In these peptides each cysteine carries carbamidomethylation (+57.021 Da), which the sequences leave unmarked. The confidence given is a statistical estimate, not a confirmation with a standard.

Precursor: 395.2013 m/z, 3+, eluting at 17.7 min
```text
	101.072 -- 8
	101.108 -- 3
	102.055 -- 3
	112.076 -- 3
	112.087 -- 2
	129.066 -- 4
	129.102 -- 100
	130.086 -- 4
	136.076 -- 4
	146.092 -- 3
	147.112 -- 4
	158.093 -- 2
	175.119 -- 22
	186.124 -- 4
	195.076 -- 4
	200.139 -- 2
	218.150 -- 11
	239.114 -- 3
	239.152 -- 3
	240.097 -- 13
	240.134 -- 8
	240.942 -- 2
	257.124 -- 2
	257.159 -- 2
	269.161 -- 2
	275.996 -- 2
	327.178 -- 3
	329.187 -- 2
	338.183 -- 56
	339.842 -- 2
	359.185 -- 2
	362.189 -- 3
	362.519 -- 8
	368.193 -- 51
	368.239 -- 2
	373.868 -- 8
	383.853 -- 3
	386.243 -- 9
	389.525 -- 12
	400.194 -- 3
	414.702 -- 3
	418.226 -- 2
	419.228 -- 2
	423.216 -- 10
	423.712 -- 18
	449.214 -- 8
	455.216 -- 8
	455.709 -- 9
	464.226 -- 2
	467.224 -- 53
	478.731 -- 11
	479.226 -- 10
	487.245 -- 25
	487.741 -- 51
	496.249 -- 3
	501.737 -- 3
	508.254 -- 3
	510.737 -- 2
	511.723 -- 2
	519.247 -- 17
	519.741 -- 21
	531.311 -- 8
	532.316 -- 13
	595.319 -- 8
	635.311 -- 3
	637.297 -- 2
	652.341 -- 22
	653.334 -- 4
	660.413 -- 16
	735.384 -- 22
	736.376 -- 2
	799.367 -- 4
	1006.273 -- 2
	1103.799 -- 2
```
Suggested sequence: KQQM[Oxidation]GKEYR
Probability correct: 0.99
PTMs: oxidation on M4
Intensity explained: 49%
Bonds covered: 7 of 8
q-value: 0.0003
Precursor neutral mass: 1182.582 Da
Ions assigned:
imm(Q)	101.072
a1	101.108
imm(E)	102.055
imm(R-NH3)	112.087
imm(Y)	136.076
y1-NH3	158.093
y1	175.119
int GK	186.124
b2-H2O	239.152
b2-NH3	240.134
int QQ	257.124
b2	257.159
y2	338.183
b6^2	359.185
b3-NH3	368.193
precursor-CH4SO^3	373.868
precursor-NH3^3	389.525
y6^2	400.194
b7-H2O^2	414.702
b7^2	423.712
y3-H2O	449.214
y7-H2O^2	455.216
y7-NH3^2	455.709
y7^2	464.226
y3	467.224
y8-H2O^2	519.247
y8-NH3^2	519.741
y4	595.319
y5-NH3	635.311
y5	652.341
y6	799.367

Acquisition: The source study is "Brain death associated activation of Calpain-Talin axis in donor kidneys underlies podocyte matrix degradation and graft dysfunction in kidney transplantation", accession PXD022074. The sample comes from Homo sapiens. Sample details: run type: fraction series; material: kidney cortex biopsy, pooled; fraction: gel slice 18. The enzyme used for digestion was trypsin. Acquisition instrument: Q Exactive HF.